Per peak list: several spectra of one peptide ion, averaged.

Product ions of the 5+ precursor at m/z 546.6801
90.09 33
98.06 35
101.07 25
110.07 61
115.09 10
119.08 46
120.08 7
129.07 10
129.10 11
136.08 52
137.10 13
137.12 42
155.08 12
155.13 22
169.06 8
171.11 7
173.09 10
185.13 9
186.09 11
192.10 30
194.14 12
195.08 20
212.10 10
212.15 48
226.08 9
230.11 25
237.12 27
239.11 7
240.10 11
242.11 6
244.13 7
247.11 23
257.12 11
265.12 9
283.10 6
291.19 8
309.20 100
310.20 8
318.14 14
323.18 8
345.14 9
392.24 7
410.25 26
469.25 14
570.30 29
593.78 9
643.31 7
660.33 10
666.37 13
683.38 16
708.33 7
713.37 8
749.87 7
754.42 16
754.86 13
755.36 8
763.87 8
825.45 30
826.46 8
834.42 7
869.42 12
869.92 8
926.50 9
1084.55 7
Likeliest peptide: TQD[Methyl]ATHGNSLSHR[Methyl]VPGSIGQNQ[Methyl]TPGK
How sure: 60%
Competing matches: other (40%)
Peak identities: y24(3+) 834.42; b2 230.11; b9 926.50; y1-H2O 129.10; y2-H2O 186.09; y3-H2O 283.10; y8-H2O 825.45; b2-H2O 212.15; b21-H2O(2+) 1084.55; H immonium 110.07; y8-H2O isotope 826.46

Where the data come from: The origin of the sample is Escherichia coli. Fragmentation type: HCD. Fragments were measured at unit resolution, so match them within 0.5 m/z.